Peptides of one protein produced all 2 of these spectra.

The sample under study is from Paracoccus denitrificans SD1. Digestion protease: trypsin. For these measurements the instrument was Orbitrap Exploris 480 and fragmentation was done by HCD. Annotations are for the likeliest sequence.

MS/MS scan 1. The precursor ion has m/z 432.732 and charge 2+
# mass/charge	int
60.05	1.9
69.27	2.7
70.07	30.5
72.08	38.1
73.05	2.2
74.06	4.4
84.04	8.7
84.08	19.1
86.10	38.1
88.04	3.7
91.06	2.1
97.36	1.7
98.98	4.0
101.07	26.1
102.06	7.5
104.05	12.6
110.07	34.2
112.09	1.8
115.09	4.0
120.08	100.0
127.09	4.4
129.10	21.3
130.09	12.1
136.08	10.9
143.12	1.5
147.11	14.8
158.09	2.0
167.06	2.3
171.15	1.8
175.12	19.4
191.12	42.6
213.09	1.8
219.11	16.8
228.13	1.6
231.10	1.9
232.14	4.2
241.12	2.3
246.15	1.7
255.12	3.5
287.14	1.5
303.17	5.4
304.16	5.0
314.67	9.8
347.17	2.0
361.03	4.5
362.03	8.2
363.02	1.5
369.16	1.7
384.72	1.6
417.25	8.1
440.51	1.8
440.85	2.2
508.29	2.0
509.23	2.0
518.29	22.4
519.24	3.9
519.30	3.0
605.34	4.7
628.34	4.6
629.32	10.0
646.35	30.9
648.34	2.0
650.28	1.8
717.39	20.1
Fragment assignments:
* 74.06 = imm(T)
* 84.04 = imm(E-H2O)
* 86.10 = imm(L/I)
* 101.07 = imm(Q)
* 102.06 = imm(E)
* 112.09 = imm(R-NH3)
* 120.08 = imm(F)
* 158.09 = y1-NH3
* 175.12 = y1
* 191.12 = a2
* 219.11 = b2
* 287.14 = y2-NH3
* 304.16 = y2
* 314.67 = y5-H2O(2+)
* 347.17 = b3
* 417.25 = y3
* 518.29 = y4
* 628.34 = y5-H2O
* 629.32 = y5-NH3
* 646.35 = y5
* 717.39 = y6
Top candidate: FAQTLER
P(correct): 99%
Competing matches: nothing close

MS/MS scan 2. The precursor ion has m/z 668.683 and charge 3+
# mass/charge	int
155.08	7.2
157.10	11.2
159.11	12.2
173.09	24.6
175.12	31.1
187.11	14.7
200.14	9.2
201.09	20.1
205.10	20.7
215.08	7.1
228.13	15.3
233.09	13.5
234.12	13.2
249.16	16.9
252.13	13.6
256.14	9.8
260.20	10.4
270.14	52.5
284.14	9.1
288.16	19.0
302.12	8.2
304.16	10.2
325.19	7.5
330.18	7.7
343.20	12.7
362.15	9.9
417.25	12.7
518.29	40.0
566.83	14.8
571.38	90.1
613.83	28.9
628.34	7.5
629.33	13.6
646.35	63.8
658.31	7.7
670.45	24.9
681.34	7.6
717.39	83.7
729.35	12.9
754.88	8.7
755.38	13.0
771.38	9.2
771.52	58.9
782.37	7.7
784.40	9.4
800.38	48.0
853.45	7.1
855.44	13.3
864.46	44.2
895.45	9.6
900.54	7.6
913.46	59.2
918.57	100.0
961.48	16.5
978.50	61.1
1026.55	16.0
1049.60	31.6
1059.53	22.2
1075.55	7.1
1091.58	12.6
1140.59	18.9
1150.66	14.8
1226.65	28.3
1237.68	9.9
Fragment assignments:
* 175.12 = y1
* 200.14 = b2
* 228.13 = internal LN
* 304.16 = y2
* 325.19 = internal QTL-H2O
* 343.20 = internal QTL
* 417.25 = y3
* 518.29 = y4
* 628.34 = y5-H2O
* 629.33 = y5-NH3
* 646.35 = y5
* 658.31 = b6
* 717.39 = y6
* 729.35 = b7
* 782.37 = b8-H2O
* 800.38 = b8
* 864.46 = y7
* 895.45 = b9-H2O
* 913.46 = b9
* 961.48 = y8-NH3
* 978.50 = y8
* 1026.55 = b10
* 1091.58 = y9
* 1140.59 = b11
Top candidate: AKLDDN(deam)AALLNFAQTLER
P(correct): 95%
Competing matches: nothing close

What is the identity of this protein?
Isocitrate dehydrogenase [NADP] (Pden_2961, A1B6A1).

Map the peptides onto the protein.
AKLDDNAALLNFAQTLER (342-359), FAQTLER (353-359).

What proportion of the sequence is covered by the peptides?
In residues: 18 of 404, or 4%.